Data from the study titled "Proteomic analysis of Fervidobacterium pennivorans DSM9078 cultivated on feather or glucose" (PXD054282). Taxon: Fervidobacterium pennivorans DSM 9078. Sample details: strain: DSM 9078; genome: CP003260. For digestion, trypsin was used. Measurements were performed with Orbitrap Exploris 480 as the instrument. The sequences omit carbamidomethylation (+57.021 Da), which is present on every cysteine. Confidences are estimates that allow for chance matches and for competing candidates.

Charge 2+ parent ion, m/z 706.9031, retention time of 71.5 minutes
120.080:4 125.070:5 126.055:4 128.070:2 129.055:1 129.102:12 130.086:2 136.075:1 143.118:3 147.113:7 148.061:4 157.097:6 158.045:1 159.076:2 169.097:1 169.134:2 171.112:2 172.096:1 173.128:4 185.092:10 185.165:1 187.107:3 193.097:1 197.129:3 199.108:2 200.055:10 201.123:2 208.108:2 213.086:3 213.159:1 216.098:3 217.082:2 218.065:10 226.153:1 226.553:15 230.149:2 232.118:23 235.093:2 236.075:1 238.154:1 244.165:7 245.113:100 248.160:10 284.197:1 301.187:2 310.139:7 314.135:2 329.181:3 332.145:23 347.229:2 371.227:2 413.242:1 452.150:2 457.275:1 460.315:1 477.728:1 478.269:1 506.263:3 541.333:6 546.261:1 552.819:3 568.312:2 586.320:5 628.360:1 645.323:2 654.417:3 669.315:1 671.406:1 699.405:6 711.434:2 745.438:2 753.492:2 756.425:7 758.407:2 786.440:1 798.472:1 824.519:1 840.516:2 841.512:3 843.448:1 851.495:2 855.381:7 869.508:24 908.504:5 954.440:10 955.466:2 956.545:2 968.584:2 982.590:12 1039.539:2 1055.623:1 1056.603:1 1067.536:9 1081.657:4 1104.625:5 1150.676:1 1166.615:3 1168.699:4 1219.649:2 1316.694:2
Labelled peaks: 148.061 [y(1) +E], 245.113 [y(2) +P], 332.145 [y(3) +S], 159.076 [b(2) +SA], 216.098 [b(3) +G], 329.181 [b(4) +I], 457.275 [b(5) +K], 586.320 [b(6) +E], 699.405 [b(7) +I], 756.425 [b(8) +G], 869.508 [b(9) +I], 982.590 [b(10) +I], 1081.657 [b(11) +V], 541.333 [b(11)++], 1168.699 [b(12) +S], 314.135 [y(3)-H2O], 568.312 [b(6)-H2O], 851.495 [b(9)-H2O], 1150.676 [b(12)-H2O], 301.187 [a(4)], 671.406 [a(7)], 841.512 [a(9)], 143.118 [internal-GI-CO], 157.097 [internal-SP-CO], 169.097 [internal-VS-H2O], 171.112 [internal-GI], 185.092 [internal-SP], 185.165 [internal-IV-CO], 187.107 [internal-VS], 213.159 [internal-IV], 284.197 [internal-IGI], 371.227 [internal-IKE], 413.242 [internal-EIGI]
Interpretation: SAGIKEIGIIVSPE
Confidence: 99%
Alternatives: none
PTMs: none
Chemical formula: C63H109N15O21
Theoretical neutral mass: 1411.7922 Da
Cleavages seen: 12 of 13
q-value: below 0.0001
Taxon: Fervidobacterium pennivorans
Observed mass: 1411.792 Da
Termini: one end was not made by the enzyme
Order not shown by the fragments: S1-A2